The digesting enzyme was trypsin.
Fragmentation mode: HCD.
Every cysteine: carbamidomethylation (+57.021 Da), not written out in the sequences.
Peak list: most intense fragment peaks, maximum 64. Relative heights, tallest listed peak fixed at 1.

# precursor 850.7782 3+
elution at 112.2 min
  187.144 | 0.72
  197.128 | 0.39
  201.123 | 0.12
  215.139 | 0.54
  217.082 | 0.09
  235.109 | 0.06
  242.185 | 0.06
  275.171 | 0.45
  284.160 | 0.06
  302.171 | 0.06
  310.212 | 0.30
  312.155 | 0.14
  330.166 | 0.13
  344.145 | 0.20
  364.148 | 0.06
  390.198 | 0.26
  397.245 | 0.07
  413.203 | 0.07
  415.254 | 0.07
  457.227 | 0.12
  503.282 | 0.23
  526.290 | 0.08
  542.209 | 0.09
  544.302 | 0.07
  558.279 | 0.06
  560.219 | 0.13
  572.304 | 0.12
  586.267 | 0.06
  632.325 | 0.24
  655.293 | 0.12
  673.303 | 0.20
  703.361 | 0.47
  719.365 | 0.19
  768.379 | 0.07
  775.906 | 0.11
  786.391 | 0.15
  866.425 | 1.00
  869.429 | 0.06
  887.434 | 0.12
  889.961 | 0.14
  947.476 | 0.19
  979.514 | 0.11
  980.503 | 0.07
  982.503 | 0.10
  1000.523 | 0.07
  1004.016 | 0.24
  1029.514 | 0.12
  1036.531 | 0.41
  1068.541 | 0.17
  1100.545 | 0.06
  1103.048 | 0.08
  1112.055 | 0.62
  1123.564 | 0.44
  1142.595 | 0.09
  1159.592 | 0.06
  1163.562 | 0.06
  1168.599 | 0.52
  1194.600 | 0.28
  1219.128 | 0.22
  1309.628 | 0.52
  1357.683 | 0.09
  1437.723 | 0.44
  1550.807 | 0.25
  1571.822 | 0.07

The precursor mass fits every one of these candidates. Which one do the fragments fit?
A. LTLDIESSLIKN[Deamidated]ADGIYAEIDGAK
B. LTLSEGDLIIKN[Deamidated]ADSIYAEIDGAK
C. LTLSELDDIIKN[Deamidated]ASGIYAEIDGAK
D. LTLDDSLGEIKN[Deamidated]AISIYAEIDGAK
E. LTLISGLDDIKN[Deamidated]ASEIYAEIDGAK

C, sequence LTLSELDDIIKN[Deamidated]ASGIYAEIDGAK.

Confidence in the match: 99%
Annotation:
y3: 275.171
y4: 390.198
y5: 503.282
y6: 632.325
y7: 703.361
y8: 866.425
y9: 979.514
y10: 1036.531
y11: 1123.564
y12: 1194.600
y13: 1309.628
y14: 1437.723
y14(2+): 719.365
y15: 1550.807
y15(2+): 775.906
y17(2+): 889.961
y18(2+): 947.476
y19(2+): 1004.016
y20(2+): 1068.541
y21(2+): 1112.055
y22(2+): 1168.599
y23(2+): 1219.128
b2: 215.139
b4: 415.254
b5: 544.302
b8: 887.434
b9: 1000.523
b15: 1571.822
y2-NH3: 201.123
y21-H2O(2+): 1103.048
y22-H2O(2+): 1159.592
b2-H2O: 197.128
b3-H2O: 310.212
b4-H2O: 397.245
b5-H2O: 526.290
b8-H2O: 869.429
b9-H2O: 982.503
a2: 187.144
int SE: 217.082
int YA: 235.109
int IK: 242.185
int TLS-H2O: 284.160
int TLS: 302.171
int LSE-H2O: 312.155
int LSE: 330.166
int LDD: 344.145
int YAE: 364.148
int LDDI: 457.227